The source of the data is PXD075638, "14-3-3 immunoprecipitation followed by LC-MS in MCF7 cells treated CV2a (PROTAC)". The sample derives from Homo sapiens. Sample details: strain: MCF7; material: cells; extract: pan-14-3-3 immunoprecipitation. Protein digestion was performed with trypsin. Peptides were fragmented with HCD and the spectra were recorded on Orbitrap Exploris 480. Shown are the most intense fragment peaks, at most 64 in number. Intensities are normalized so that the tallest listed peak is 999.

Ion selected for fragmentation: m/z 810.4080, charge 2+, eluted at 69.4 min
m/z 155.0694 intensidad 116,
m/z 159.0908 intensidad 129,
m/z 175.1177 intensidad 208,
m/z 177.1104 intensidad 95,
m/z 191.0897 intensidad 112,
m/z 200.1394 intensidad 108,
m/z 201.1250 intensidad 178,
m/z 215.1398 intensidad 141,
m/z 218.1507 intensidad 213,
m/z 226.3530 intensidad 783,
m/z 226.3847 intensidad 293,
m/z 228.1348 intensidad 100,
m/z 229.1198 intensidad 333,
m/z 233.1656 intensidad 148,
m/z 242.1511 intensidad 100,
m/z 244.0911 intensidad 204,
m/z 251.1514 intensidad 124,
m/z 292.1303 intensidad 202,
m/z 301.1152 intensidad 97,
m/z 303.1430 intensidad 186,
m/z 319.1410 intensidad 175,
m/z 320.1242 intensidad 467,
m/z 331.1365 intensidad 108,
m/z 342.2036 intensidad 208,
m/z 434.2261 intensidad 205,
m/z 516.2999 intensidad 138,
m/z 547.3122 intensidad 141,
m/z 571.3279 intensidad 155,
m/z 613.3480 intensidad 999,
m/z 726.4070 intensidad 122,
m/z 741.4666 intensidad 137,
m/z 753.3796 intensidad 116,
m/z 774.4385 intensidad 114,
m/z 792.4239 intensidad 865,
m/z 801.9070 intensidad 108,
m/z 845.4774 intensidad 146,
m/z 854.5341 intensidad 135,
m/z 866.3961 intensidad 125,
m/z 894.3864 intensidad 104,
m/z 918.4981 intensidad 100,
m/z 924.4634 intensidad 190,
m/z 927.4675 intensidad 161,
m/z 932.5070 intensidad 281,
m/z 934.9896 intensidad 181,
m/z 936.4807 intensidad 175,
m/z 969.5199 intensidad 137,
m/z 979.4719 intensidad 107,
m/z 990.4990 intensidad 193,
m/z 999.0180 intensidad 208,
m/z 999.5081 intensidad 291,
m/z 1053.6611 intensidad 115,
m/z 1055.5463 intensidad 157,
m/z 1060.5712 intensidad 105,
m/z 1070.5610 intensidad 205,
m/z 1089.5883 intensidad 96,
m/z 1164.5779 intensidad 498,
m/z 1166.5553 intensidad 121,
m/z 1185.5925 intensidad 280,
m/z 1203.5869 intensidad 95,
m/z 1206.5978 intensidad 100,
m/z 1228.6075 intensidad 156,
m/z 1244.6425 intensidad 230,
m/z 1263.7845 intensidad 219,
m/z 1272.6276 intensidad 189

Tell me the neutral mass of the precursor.
Using (m/z − 1.00728) × 2, the mass is 1618.801 Da.

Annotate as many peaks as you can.
y1 +R = 175.1177; y4 +PPF = 516.2999; y5 +P = 613.3480; y8 +DQL = 969.5199; y9 +T = 1070.5610; y10 +D = 1185.5925; y11 +S = 1272.6276; b2 +IS = 201.1250; b8 = 894.3864; a8 = 866.3961

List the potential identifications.
ISFSDTDQLPPPFR (confident)

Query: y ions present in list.
y1, y4, y5, y8, y9, y10 and y11.